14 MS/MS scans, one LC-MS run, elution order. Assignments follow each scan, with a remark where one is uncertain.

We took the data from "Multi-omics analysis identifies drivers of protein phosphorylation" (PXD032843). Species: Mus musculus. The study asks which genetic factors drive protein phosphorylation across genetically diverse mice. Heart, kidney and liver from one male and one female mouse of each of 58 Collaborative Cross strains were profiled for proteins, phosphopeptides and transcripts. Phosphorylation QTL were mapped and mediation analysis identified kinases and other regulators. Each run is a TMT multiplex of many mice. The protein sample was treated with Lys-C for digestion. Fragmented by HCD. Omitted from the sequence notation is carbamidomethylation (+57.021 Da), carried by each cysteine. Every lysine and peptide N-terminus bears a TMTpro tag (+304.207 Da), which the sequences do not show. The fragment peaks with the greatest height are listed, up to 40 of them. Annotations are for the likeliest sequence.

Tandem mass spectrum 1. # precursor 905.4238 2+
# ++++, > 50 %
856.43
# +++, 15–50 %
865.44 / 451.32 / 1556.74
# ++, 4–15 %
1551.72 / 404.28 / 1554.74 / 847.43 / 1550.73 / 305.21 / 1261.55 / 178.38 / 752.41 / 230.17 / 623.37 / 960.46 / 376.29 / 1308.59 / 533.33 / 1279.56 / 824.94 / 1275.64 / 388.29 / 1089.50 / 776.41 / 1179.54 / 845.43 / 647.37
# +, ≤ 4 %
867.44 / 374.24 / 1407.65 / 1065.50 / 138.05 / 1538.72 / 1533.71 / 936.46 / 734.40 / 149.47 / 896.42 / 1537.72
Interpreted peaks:
tag ion	305.21
a1	376.29
b1	404.28
y1	451.32
b2	533.33
y3	623.37
b3	647.37
y4-H2O	734.40
y4	752.41
b4	776.41
b5-H3PO4	845.43
precursor-H3PO4++	856.43
y5	867.44
precursor-H2O++	896.42
y6-H3PO4	936.46
b6-H3PO4	960.46
y7-H3PO4	1065.50
b7-H3PO4	1089.50
y8-H3PO4	1179.54
b9-H3PO4	1261.55
y9-H3PO4	1308.59
Candidate: VENES[Phospho]DEGDK
Conf.: very strong, 99%
Lower-ranked matches: none
Molecular formula: C59[13C]14H119N14[15N]4O32P
Species: Mus musculus

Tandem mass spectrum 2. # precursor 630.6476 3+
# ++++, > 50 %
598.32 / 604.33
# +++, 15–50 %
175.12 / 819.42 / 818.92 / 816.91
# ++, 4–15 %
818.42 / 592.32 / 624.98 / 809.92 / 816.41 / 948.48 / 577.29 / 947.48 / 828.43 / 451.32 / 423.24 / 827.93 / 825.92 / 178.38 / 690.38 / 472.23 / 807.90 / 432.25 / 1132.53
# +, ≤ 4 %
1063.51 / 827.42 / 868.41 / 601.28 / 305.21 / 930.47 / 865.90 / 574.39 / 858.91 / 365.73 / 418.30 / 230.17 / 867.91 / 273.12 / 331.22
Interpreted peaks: -
Candidate: not identified

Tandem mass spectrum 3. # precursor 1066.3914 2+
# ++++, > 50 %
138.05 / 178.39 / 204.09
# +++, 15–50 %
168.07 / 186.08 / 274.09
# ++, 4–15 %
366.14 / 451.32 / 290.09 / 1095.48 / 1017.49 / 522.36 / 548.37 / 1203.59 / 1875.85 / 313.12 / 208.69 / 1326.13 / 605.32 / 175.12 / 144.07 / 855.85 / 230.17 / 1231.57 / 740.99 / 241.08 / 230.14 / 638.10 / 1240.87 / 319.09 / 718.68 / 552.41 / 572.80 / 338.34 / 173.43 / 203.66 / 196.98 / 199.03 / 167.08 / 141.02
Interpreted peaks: -
Candidate: unassigned

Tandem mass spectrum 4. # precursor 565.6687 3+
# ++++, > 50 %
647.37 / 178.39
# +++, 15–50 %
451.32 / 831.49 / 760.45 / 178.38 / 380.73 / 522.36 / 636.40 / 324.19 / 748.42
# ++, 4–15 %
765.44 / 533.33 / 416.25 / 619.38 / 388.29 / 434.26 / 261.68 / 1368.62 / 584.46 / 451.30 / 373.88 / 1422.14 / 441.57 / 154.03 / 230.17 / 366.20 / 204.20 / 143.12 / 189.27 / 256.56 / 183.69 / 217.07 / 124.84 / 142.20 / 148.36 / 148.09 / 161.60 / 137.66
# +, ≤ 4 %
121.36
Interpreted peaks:
y2++	261.68
b1	434.26
y1	451.32
y2	522.36
b2	533.33
a3	619.38
y3	636.40
b3	647.37
y4-NH3	748.42
b4	760.45
y4	765.44
b5	831.49
Candidate: EVNLAVENAK
Conf.: very strong, 99%
Lower-ranked matches: none
Molecular formula: C62[13C]14H129N15[15N]4O23
Species: Mus musculus

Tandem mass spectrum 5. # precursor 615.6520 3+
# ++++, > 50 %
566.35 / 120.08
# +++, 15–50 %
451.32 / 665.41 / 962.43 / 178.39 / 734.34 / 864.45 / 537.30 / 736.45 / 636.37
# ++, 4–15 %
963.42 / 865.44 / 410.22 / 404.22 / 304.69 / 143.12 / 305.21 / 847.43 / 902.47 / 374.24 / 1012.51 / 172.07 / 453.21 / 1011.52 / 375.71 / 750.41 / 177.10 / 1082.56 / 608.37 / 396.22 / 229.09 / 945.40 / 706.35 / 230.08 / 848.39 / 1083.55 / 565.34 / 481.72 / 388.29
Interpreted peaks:
imm. F	120.08
int NG	172.07
int NGG	229.09
tag ion	305.21
y1	451.32
b2-H3PO4	537.30
y2	566.35
b3-H3PO4	636.37
y3	665.41
a3	706.35
b3	734.34
y4	736.45
b4-H3PO4	750.41
b4	848.39
b6-H3PO4	864.45
b6-H3PO4 M+1	865.44
b6-NH3	945.40
b6	962.43
b6 M+1	963.42
b7-H3PO4	1011.52
b7-H3PO4 M+1	1012.51
b8-H3PO4	1082.56
b8-H3PO4 M+1	1083.55
Candidate: S[Phospho]YVNGGFAVDK
Conf.: very strong, 99%
Lower-ranked matches: none
Molecular formula: C68[13C]14H128N15[15N]4O26P
Species: Mus musculus

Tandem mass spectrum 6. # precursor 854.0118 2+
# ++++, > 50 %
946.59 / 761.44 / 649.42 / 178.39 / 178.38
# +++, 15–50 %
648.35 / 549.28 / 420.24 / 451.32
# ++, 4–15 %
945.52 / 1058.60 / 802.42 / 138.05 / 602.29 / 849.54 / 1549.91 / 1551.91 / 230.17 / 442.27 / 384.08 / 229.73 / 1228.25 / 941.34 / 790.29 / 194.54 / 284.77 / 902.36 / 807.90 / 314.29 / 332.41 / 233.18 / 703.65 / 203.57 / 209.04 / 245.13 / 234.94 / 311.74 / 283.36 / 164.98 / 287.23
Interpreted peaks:
b1	420.24
y1	451.32
b2	549.28
b3	648.35
y3	649.42
b4	761.44
y5	849.54
b6	945.52
y6	946.59
b7	1058.60
Candidate: DEVIPSLPTK
Conf.: very strong, 98%
Lower-ranked matches: none
Molecular formula: C65[13C]14H133N13[15N]4O23
Species: Mus musculus

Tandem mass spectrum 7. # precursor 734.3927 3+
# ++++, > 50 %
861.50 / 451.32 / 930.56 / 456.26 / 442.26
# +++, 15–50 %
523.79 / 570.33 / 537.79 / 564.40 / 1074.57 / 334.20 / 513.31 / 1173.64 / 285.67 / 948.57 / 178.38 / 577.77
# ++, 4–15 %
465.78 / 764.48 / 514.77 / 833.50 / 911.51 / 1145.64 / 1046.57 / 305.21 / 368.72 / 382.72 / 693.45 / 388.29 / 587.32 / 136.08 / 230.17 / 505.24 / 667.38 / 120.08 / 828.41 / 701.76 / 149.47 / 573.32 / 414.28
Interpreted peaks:
imm. F	120.08
imm. Y	136.08
b3++	285.67
tag ion	305.21
b4++	334.20
b5++	382.72
a1	414.28
y1	451.32
b6++	456.26
y6-H3PO4++	465.78
int PPFY	505.24
b2	513.31
y6++	514.77
b7++	537.79
y2	564.40
b3	570.33
b8++	587.32
b4	667.38
y3	693.45
y4	764.48
y5-H3PO4	833.50
b6	911.51
y6-H3PO4	930.56
a7	1046.57
b7	1074.57
a8	1145.64
b8	1173.64
Candidate: HAGPPFYVPS[Phospho]AELK
Conf.: very strong, 99%
Lower-ranked matches: none
Molecular formula: C88[13C]14H156N19[15N]4O28P
Species: Mus musculus

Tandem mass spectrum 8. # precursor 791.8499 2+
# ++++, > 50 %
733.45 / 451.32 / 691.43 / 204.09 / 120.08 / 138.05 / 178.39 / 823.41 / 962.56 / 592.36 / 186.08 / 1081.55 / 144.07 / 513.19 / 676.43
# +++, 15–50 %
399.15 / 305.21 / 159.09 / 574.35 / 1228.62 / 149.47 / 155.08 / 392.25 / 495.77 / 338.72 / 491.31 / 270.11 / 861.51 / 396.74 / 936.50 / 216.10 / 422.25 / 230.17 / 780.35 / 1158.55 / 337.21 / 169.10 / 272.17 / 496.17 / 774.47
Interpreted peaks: -
Candidate: unknown

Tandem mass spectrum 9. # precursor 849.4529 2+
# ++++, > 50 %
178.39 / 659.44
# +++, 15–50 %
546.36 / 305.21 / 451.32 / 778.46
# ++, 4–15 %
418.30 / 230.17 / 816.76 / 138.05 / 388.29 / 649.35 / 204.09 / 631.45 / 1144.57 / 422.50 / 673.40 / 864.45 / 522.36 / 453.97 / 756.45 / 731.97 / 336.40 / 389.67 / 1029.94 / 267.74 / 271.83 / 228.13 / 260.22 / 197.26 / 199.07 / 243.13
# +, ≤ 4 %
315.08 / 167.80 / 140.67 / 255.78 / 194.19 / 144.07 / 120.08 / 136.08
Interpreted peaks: -
Candidate: no reliable match

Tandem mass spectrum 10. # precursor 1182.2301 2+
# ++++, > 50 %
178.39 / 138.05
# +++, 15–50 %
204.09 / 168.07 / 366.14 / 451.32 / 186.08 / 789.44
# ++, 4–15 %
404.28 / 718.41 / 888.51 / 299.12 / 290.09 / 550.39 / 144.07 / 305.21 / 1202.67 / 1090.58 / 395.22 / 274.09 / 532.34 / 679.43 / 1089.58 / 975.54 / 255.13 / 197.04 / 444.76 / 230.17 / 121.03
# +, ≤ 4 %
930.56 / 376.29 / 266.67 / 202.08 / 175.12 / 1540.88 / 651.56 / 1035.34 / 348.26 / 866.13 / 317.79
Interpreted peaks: -
Candidate: unknown

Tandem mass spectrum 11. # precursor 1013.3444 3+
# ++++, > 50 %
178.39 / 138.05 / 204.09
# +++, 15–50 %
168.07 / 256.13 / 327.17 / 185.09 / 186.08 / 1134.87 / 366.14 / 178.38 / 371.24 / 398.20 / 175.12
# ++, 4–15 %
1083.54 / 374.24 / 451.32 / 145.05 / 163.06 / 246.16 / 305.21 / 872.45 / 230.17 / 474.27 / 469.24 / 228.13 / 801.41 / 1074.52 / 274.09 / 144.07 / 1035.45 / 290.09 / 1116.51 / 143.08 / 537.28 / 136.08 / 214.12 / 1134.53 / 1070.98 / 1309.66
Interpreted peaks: -
Candidate: none found

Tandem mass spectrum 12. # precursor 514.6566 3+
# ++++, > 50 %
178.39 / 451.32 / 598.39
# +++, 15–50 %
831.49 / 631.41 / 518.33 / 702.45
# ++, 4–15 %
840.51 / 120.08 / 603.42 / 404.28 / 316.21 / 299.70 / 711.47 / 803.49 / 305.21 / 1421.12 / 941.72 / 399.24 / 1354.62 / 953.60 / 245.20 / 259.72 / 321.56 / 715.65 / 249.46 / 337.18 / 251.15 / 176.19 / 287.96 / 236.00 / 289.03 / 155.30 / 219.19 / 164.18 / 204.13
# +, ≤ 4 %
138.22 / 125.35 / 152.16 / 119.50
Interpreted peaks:
imm. F	120.08
y2++	299.70
tag ion	305.21
b1	404.28
y1	451.32
b2	518.33
y2	598.39
a3	603.42
b3	631.41
b4	702.45
y3	711.47
a5	803.49
b5	831.49
y4	840.51
Candidate: VNLAELFK
Conf.: very strong, 98%
Lower-ranked matches: none
Molecular formula: C60[13C]14H122N12[15N]4O18
Species: Mus musculus

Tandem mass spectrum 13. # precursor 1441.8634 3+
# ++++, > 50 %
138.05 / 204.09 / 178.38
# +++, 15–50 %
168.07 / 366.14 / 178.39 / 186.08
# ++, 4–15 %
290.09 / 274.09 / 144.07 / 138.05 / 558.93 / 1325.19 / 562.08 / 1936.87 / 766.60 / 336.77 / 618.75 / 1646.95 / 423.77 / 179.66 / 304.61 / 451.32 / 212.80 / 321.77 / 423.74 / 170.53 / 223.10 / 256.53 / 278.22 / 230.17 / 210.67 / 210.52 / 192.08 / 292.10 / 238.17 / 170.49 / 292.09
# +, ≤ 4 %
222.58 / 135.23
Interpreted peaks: -
Candidate: no reliable match

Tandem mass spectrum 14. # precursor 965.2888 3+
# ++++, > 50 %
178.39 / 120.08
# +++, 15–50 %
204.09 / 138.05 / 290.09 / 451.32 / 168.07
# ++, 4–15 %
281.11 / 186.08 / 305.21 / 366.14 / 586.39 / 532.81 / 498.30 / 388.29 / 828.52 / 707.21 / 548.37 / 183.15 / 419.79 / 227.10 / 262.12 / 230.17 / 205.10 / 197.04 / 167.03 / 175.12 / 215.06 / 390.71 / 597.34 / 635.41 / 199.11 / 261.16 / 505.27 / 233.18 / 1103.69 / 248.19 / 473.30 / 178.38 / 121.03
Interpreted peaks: -
Candidate: unidentified